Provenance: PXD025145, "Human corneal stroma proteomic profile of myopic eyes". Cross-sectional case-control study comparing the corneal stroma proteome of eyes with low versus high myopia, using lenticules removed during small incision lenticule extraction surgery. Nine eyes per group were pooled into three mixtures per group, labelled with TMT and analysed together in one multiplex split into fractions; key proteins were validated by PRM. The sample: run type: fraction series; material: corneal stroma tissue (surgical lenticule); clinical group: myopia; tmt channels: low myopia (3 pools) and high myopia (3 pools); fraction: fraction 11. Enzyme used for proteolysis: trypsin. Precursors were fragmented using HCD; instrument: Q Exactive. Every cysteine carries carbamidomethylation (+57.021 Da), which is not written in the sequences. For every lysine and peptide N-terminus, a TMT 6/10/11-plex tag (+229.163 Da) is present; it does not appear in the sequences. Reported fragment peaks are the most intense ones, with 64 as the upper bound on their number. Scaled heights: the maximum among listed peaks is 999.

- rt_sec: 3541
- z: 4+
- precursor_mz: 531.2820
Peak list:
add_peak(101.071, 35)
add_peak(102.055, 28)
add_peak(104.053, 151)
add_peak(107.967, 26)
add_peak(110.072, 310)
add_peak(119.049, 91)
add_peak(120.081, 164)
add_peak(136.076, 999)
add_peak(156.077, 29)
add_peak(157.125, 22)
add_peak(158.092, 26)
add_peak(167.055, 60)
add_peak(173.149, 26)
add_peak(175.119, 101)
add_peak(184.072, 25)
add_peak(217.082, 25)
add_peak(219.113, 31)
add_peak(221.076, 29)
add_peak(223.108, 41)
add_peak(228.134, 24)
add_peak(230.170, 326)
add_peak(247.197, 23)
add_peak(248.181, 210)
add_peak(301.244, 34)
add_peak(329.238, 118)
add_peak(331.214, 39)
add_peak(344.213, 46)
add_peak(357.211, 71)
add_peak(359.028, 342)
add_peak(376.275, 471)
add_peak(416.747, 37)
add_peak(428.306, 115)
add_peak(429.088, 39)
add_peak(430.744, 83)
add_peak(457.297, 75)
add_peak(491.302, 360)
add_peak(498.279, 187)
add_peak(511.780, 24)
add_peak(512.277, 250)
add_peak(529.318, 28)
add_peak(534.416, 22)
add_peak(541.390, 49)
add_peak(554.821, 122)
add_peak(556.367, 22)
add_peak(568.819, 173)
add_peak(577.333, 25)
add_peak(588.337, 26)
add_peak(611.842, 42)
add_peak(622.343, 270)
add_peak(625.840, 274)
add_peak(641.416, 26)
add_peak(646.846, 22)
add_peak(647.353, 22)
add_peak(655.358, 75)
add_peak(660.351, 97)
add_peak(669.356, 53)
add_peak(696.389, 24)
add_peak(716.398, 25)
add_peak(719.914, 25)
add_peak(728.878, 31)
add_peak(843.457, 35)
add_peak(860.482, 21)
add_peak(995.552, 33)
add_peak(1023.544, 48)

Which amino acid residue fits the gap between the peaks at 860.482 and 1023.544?
The interval measures 163.062 and matches tyrosine (Y), residue mass 163.063.

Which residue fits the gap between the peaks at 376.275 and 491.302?
The gap is 115.027, which matches asparagine (N) with deamidation, residue mass 115.027.

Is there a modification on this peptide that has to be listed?
Yes, as follows: deamidation on N12.

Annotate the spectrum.
376.28 -> y1, 491.30 -> y2, 622.34 -> y3, 331.21 -> b1, 357.21 -> b4++, 860.48 -> b5, 430.74 -> b5++, 1023.54 -> b6, 512.28 -> b6++, 568.82 -> b7++, 625.84 -> b8++, 669.36 -> b9++, 696.39 -> b4-NH3, 843.46 -> b5-NH3, 660.35 -> b9-H2O++, 995.55 -> a6, 228.13 -> internal LN, 102.06 -> imm E, 104.05 -> imm M, 120.08 -> imm F, 136.08 -> imm Y, 230.17 -> cleaved tag

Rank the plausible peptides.
1. TRPEFYLNSYMN(deam)K (confidence 99%)

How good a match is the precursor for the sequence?
Taking 531.2815 as the calculated m/z, the error equals +0.9 ppm.

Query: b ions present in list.
b1, b4, b5, b6, b7, b8 and b9.

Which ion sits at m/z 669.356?
mz=669.356; ion=b9++; description=the first 9 residues (TRPEFYLNS), charge 2+

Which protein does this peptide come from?
Collagen alpha-3(VI) chain (COL6A3, P12111), residues 1076 to 1088.